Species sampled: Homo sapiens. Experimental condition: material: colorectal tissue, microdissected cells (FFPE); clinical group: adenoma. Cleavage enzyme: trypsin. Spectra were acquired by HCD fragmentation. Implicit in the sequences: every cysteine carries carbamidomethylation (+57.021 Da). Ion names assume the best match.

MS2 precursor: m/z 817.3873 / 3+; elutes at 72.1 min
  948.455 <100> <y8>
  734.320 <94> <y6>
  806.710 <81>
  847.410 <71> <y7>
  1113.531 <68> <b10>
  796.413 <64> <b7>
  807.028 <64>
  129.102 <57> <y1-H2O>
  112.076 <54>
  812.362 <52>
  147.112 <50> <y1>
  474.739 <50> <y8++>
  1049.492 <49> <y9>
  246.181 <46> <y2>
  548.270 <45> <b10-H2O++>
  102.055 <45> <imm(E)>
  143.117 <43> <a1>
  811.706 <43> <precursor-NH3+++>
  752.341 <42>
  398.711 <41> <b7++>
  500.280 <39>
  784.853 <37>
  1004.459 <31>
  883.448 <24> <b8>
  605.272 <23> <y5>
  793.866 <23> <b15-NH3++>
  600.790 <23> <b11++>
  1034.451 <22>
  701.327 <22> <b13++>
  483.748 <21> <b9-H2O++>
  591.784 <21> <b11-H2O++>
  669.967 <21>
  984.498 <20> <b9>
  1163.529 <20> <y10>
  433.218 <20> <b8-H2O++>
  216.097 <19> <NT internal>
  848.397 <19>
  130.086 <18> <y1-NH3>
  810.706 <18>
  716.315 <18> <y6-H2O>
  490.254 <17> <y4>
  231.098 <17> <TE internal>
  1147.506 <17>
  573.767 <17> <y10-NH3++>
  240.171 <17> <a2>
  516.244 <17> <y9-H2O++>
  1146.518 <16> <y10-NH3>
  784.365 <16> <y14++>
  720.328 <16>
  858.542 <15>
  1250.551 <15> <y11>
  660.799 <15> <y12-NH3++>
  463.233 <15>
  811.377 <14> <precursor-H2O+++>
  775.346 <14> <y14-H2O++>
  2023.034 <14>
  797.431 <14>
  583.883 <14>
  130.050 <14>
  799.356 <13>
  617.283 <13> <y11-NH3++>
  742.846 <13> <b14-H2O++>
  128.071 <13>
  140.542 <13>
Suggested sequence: (+42.01)-KPDGVKESTESSNTTIEDEDVK - 98%
Chemical formula: C100H164N26O45; Calculated mass: 2449.1344 Da; Mass error: +2.3 ppm; Explained intensity: 68%; Cleavages seen: 14 of 21; Source protein: Calcium/calmodulin-dependent protein kinase type II subunit delta (CAMK2D, Q13557); Protein's organism: Homo sapiens